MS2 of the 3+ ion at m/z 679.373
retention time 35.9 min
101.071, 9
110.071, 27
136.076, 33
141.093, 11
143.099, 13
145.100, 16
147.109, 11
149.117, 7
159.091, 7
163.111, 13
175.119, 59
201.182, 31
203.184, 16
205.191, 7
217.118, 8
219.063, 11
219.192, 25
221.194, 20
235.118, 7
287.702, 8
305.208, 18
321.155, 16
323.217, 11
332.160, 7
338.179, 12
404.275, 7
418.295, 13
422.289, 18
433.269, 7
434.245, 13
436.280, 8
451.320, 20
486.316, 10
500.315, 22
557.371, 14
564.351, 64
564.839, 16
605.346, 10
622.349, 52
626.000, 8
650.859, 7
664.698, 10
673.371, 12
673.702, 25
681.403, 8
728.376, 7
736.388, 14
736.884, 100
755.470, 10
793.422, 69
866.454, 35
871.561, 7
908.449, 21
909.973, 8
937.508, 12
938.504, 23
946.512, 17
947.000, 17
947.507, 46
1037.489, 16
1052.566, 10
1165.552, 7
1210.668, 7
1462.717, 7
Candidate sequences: {"(itraq8)-IRPTVQEDGGDILYR": 0.99}
PTMs: an iTRAQ 8-plex tag on the N-terminus; Calculated mass: 2035.1005 Da; Explained intensity: 54%; Bond coverage: 10 of 14; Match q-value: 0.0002; Species: Penaeus vannamei; Precursor neutral mass: 2035.097 Da; Order not shown by the fragments: P3-V5, G10-D11
Peak identities: 101.071 is immonium Q, 136.076 is immonium Y, 175.119 is y1, 287.702 is b2++, 321.155 is y2-NH3, 338.179 is y2, 418.295 is b1, 434.245 is y3-NH3, 436.280 is b5++, 500.315 is b6++, 557.371 is b2-NH3, 564.351 is y4, 564.839 is b7++, 622.349 is b8++, 650.859 is b9++, 673.371 is p-H2O+++, 673.702 is p-NH3+++, 728.376 is b11-NH3++, 736.388 is y6, 736.884 is b11++, 755.470 is b4-NH3, 793.422 is y7, 871.561 is b5, 908.449 is y8, 1037.489 is y9, 1165.552 is y10, 1462.717 is y13

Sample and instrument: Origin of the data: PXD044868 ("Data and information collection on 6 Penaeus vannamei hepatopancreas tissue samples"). Sample from Penaeus vannamei. Sample details: material: hepatopancreas; treatment: white spot syndrome virus infection; time: 12 h post infection. Proteolytic enzyme: trypsin. Acquired on Q Exactive HF.